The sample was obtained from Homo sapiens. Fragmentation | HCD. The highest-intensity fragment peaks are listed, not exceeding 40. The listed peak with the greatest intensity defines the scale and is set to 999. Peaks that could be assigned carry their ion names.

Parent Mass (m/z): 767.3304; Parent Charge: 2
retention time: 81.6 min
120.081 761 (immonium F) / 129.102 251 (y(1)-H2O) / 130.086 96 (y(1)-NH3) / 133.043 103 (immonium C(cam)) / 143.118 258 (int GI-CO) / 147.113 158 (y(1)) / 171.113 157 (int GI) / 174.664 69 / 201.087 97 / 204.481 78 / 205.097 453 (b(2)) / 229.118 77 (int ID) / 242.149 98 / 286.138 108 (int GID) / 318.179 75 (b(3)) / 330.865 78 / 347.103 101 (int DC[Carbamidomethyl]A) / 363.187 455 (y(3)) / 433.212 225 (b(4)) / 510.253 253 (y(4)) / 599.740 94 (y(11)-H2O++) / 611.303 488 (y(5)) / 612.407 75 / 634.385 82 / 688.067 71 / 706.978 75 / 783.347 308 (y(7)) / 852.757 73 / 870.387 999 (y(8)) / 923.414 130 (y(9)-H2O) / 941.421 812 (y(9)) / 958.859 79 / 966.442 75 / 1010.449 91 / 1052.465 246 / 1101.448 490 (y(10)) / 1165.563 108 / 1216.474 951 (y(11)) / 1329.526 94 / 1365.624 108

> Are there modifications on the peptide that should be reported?
Yes. Mods: carbamidomethylation on C5.

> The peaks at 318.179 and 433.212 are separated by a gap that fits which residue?
Peak-to-peak difference 115.033; matches aspartate (D), residue mass 115.027.

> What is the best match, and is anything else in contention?
FGIDC[Carbamidomethyl]ASGDTFTDK (0.99)

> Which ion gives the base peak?
At m/z 870.387 the ion is y(8), which denotes the last 8 residues (SGDTFTDK), charge 1+.

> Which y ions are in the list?
y1, y3, y4, y5, y7, y8, y9, y10 and y11.